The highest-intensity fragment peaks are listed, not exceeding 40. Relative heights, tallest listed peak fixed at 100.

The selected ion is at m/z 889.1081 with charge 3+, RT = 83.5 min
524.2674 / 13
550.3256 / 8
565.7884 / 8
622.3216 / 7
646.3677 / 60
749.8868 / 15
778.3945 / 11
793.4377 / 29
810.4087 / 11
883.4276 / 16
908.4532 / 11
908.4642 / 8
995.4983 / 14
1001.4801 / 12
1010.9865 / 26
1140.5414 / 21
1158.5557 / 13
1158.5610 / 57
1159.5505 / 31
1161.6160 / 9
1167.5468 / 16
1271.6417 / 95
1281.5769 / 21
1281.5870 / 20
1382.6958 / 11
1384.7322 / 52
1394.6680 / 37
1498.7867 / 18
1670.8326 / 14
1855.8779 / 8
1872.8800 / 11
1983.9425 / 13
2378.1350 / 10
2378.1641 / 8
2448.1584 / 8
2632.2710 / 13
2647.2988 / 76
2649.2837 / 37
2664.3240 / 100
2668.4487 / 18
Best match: TVSGHSIGAGYQILNGDSDFPFLNR
Conf.: 0.99
Mods: none; Monoisotopic mass: 2664.2932 Da; Precursor mass error: +3.5 ppm; Intensity explained: 53%; Precursor neutral mass: 2664.302 Da; Order taken from the database: T1-S3, G4-I7, G8-A9, G10-Q12, P21-R25
Assignments:
646.3677	y5
749.8868	b15^2+
778.3945	b16^2+
793.4377	y6
810.4087	b9
883.4276	precursor-17^3+
908.4642	y7
995.4983	y8
1001.4801	b20-18^2+
1140.5414	b12-18
1158.5557	b12
1167.5468	y10
1271.6417	b13
1281.5870	y11
1384.7322	b14
1394.6680	y12
1498.7867	b15
1670.8326	b17
1855.8779	y16
1872.8800	b19
1983.9425	y18
2378.1641	y22
2448.1584	y23-17

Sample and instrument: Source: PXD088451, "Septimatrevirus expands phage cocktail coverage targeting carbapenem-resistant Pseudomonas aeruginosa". Protease for the digest: trypsin. Instrument of acquisition: timsTOF HT.